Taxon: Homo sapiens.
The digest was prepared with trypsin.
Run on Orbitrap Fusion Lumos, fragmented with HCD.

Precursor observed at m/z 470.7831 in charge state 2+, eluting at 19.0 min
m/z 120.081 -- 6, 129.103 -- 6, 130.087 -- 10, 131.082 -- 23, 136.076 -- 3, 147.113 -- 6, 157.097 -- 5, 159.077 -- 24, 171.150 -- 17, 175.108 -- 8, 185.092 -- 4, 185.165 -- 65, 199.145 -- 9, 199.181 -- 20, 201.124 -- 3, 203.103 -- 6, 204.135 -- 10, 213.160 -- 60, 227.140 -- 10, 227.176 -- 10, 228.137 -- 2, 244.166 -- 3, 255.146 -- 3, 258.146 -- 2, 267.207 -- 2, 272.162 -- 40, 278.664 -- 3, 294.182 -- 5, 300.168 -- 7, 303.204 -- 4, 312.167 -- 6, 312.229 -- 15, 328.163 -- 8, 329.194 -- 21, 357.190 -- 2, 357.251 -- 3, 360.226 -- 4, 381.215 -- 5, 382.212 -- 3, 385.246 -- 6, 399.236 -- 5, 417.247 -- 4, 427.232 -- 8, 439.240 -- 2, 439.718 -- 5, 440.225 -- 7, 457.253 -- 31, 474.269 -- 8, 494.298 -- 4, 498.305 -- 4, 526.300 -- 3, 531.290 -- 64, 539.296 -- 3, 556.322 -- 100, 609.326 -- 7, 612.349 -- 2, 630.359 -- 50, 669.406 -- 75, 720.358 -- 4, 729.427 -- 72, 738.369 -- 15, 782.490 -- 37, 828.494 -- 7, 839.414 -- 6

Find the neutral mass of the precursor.
939.552 Da, where the mass equals 2 times (m/z − 1.00728).

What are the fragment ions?
329.194 -> y(3) | 457.253 -> y(4) | 556.322 -> y(5) | 278.664 -> y(5)++ | 782.490 -> y(7) | 159.077 -> b(2) | 272.162 -> b(3) | 385.246 -> b(4) | 255.146 -> y(2)-NH3 | 312.167 -> y(3)-NH3 | 439.240 -> y(4)-H2O | 440.225 -> y(4)-NH3 | 539.296 -> y(5)-NH3 | 131.082 -> a(2) | 244.166 -> a(3) | 357.251 -> a(4) | 382.212 -> int. VQGP

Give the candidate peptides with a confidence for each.
1. SALIVQGPR - 0.99

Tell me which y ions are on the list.
y3, y4, y5 and y7.